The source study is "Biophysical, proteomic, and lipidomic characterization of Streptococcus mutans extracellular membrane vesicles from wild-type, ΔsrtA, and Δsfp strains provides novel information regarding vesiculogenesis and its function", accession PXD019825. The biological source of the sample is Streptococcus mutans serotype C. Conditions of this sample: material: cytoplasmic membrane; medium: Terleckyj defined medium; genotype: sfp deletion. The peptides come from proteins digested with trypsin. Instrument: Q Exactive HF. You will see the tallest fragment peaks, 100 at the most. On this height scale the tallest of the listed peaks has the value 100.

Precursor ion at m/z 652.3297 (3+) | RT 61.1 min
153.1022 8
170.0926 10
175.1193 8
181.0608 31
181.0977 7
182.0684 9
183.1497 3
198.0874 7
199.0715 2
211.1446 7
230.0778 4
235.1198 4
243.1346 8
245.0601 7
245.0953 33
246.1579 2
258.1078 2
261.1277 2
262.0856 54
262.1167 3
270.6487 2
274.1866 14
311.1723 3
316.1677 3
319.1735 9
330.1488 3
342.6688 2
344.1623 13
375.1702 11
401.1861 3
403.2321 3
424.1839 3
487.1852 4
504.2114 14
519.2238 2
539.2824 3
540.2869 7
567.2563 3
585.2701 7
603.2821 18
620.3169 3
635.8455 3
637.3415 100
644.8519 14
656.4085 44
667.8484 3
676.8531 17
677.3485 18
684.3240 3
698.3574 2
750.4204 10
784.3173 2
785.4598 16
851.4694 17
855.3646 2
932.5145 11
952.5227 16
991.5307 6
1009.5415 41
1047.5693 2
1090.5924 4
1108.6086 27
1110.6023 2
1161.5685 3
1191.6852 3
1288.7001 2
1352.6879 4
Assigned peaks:
mz,ion
175.1193,y1 +R
274.1866,y2 +V
403.2321,y3 +E
540.2869,y4 +H
270.6487,y4++
637.3415,y5 +P
319.1735,y5++
750.4204,y6 +I
851.4694,y7 +T
952.5227,y8 +T
1009.5415,y9 +G
1108.6086,y10 +V
1352.6879,y12 +PM(+15.99)
676.8531,y12++
262.0856,b2 +NM(+15.99)
375.1702,b3 +I
504.2114,b4 +E
603.2821,b5 +V
620.3169,y5-NH3
991.5307,y9-H2O
1090.5924,y10-H2O
1288.7001,y12-CH4SO
644.8519,y12-CH4SO++
667.8484,y12-H2O++
198.0874,b2-CH4SO
245.0601,b2-NH3
311.1723,b3-CH4SO
487.1852,b4-NH3
539.2824,b5-CH4SO
585.2701,b5-H2O
183.1497,internal-IP-CO
211.1446,internal-IP
235.1198,internal-PH
243.1346,internal-IE
245.0953,internal-PM(+15.99)
261.1277,internal-M(+15.99)I
344.1623,internal-VPM(+15.99)
401.1861,internal-PM(+15.99)VG
677.3485,y12++ M+1
Call: NM(+15.99)IEVPM(+15.99)VGTTIPHEVR
Confidence: confident
Also possible: none
Modified residues: oxidation on M2 and oxidation on M7
Calculated mass: 1953.9652 Da
Protein match: Small ribosomal subunit protein uS5 (rpsE, P59125)
Protein positions: 69-85
Residues whose order the peaks leave open: N1-M2, P6-M7